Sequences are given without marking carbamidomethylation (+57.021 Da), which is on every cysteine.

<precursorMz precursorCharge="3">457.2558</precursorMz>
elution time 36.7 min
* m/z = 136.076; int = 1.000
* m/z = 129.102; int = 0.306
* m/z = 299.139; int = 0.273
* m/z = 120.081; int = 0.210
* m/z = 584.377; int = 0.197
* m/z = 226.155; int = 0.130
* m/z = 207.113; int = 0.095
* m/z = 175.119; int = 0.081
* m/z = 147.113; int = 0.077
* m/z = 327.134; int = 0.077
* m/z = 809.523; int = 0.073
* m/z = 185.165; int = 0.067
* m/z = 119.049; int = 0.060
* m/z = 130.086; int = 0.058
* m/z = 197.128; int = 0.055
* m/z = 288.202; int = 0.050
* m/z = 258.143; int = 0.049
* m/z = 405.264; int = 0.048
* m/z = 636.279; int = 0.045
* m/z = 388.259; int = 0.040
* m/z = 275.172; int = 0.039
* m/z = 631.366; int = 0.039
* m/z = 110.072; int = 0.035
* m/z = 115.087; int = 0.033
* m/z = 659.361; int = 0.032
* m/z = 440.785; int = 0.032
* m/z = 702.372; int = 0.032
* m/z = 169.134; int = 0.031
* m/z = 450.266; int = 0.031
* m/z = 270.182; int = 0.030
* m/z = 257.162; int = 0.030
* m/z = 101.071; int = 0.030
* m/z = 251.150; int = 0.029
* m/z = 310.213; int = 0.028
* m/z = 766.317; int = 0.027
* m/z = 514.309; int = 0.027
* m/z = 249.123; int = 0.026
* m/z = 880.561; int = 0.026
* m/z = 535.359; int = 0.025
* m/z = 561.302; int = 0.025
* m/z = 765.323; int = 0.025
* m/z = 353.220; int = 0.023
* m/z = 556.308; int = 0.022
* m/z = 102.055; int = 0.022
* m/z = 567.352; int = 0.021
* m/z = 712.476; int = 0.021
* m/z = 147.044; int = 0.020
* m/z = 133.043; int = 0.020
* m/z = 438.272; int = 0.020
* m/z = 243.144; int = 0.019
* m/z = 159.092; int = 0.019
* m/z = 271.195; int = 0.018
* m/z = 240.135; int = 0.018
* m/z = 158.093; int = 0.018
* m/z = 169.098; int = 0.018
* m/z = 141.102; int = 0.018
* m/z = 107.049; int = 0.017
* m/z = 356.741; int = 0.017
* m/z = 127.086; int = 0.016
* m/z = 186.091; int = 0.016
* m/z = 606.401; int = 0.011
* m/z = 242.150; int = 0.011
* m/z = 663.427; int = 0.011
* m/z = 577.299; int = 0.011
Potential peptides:
1. YYYAPKPVIQK 99%
Elemental formula: C68H100N14O16
Calculated mass: 1368.7442 Da
Share of listed intensity explained: 68%
Observed mass: 1368.746 Da
Labelled peaks:
| m/z | ion |
|---|---|
| 147.11 | y_1 |
| 275.17 | y_2 |
| 388.26 | y_3 |
| 584.38 | y_5 |
| 712.48 | y_6 |
| 356.74 | y_6++ |
| 809.52 | y_7 |
| 405.26 | y_7++ |
| 880.56 | y_8 |
| 440.79 | y_8++ |
| 327.13 | b_2 |
| 129.10 | y_1-H2O |
| 130.09 | y_1-NH3 |
| 257.16 | y_2-H2O |
| 258.14 | y_2-NH3 |
| 567.35 | y_5-NH3 |
| 299.14 | a_2 |
| 141.10 | internal AP-CO |
| 169.10 | internal AP |
| 169.13 | internal PV-CO |
| 197.13 | internal PV |
| 226.16 | internal PK |
| 242.15 | internal IQ |
| 310.21 | internal PVI |
| 438.27 | internal PVIQ |
| 535.36 | internal PKPVI |
| 101.07 | imm Q |
| 136.08 | imm Y |

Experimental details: Origin (species): Dreissena polymorpha. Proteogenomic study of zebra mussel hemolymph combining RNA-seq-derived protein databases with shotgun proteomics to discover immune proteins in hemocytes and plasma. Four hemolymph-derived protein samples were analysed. Proteins run briefly into SDS-PAGE, excised as a single band, trypsin digested; peptides analysed by LC-MS/MS on a Q Exactive HF. Protein digestion was performed with trypsin.